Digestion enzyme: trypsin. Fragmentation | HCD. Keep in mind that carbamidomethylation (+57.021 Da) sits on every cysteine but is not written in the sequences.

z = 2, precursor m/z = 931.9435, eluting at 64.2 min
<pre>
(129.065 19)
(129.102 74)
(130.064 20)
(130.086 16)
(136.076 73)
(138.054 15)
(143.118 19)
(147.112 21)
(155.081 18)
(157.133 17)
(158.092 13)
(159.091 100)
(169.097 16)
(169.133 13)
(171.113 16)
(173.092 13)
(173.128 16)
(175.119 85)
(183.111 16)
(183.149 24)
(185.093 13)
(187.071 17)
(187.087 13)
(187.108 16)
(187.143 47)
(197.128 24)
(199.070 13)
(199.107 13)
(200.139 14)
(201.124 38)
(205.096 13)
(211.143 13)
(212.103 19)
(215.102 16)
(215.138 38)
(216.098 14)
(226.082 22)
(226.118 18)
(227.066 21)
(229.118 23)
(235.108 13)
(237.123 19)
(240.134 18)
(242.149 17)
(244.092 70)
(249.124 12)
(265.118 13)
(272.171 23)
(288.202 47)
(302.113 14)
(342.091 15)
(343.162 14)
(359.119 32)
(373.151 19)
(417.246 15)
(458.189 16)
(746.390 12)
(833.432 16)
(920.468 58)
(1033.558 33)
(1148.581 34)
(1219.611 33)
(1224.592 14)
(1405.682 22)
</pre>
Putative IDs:
1) VDQDWADISSSLEEIR (55%)
2) VDQDWEGISSSLEEIR (45%)
Different peptides fit this precursor.
Observed mass: 1861.872 Da
Peak labels, assuming the first: y1-NH3 at 158.092 | immonium W at 159.091 | y1 at 175.119 | a2 at 187.108 | b2 at 215.102 | y2 at 288.202 | b3 at 343.162 | int. DQD at 359.119 | int. DWA at 373.151 | y3 at 417.246 | b4 at 458.189 | y6 at 746.390 | y7 at 833.432 | y8 at 920.468 | y9 at 1033.558 | y10 at 1148.581 | y11 at 1219.611 | y12 at 1405.682